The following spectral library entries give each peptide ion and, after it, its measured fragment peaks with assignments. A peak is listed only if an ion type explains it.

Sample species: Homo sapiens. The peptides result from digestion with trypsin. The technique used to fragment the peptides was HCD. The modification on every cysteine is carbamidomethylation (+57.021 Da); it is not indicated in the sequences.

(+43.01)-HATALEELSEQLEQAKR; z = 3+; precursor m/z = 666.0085
153.077 (56) = a1 / 175.119 (81) = y1 / 181.072 (70) = b1 / 217.082 (24) = int(SE) / 243.133 (24) = int(LE) / 252.109 (31) = b2 / 259.092 (20) = int(EE) / 303.213 (21) = y2
374.251 (29) = y3 / 406.184 (18) = b4-H2O / 424.193 (36) = b4 / 428.240 (19) = y7-NH3++ / 502.309 (53) = y4 / 537.279 (27) = b5 / 631.354 (98) = y5 / 744.437 (84) = y6
795.362 (48) = b7 / 855.473 (28) = y7-NH3 / 872.495 (63) = y7 / 1001.538 (48) = y8 / 1071.545 (24) = y9-NH3 / 1088.569 (100) = y9 / 1201.650 (28) = y10 / 1330.703 (20) = y11
Est. probability: 99%

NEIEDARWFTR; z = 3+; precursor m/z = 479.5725
102.056 (18) = imm. E / 120.081 (13) = imm. F / 158.093 (5) = y1-NH3 / 159.092 (5) = imm. W / 175.120 (17) = y1 / 215.139 (7) = int(EI-CO) / 216.099 (20) = a2 / 226.083 (12) = b2-H2O
243.135 (6) = int(EI) / 244.093 (14) = b2 / 418.731 (100) = y6++ / 423.236 (7) = y3 / 476.245 (21) = y7++ / 531.761 (20) = y8-H2O++ / 540.766 (42) = y8++ / 597.309 (43) = y9++
609.318 (10) = y4 / 661.823 (6) = y10++
Est. probability: 99%

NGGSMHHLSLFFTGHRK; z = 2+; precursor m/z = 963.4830
110.071 (9) = imm. H / 275.127 (4) = int(HH) / 497.294 (4) = y4 / 556.230 (16) = a6 / 567.198 (9) = b6-NH3 / 584.226 (32) = b6 / 598.345 (5) = y5 / 671.881 (7) = y11++
693.293 (19) = a7 / 704.261 (6) = b7-NH3 / 721.284 (37) = b7 / 740.404 (27) = y12++ / 745.414 (8) = y6 / 806.379 (7) = a8 / 834.367 (25) = b8 / 868.930 (5) = y15-H2O++
877.944 (7) = y15++ / 890.435 (8) = b16++ / 892.482 (24) = y7 / 921.396 (6) = b9 / 954.477 (36) = prec-H2O++ / 954.970 (100) = prec-NH3++ / 1005.567 (8) = y8 / 1075.585 (5) = y9-NH3
1092.592 (69) = y9 / 1181.545 (9) = b11 / 1205.683 (51) = y10 / 1342.735 (54) = y11 / 1479.802 (8) = y12
Est. probability: 99%

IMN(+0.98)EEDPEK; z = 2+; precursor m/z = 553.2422
102.056 (47) = imm. E / 104.053 (10) = imm. M / 129.103 (35) = y1-H2O / 130.086 (11) = y1-NH3 / 147.113 (24) = y1 / 217.083 (30) = int(N(+0.98)E-CO) / 217.137 (90) = a2 / 227.103 (10) = int(PE)
245.077 (22) = int(N(+0.98)E) / 245.133 (17) = b2 / 373.209 (65) = y3 / 374.121 (11) = int(N(+0.98)EE) / 488.237 (10) = y4 / 861.348 (100) = y7 / 992.393 (56) = y8
Est. probability: 99%

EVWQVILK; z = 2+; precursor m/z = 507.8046
101.071 (6) = imm. Q / 129.102 (22) = y1-H2O / 130.086 (24) = y1-NH3 / 147.113 (45) = y1 / 159.091 (63) = imm. W / 201.123 (100) = a2 / 211.107 (8) = b2-H2O / 213.158 (6) = int(VI)
228.134 (6) = int(QV) / 229.118 (8) = b2 / 260.197 (27) = y2 / 315.144 (23) = int(WQ) / 373.280 (17) = y3 / 414.211 (18) = int(VWQ) / 472.350 (19) = y4 / 525.241 (7) = b4-H2O
583.383 (17) = y5-NH3 / 600.410 (34) = y5 / 786.489 (38) = y6
Est. probability: 99%

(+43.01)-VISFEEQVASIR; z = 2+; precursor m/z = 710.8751
102.056 (9) = imm. E / 115.087 (99) = a1 / 120.081 (72) = imm. F / 143.082 (100) = b1 / 175.119 (61) = y1 / 256.166 (66) = b2 / 288.202 (17) = y2 / 325.187 (70) = b3-H2O
343.194 (8) = b3 / 364.148 (10) = int(SFE) / 375.235 (47) = y3 / 446.271 (55) = y4 / 545.339 (15) = y5 / 673.405 (47) = y6 / 802.436 (55) = y7 / 931.489 (62) = y8
1078.540 (40) = y9 / 1165.590 (68) = y10
Est. probability: 99%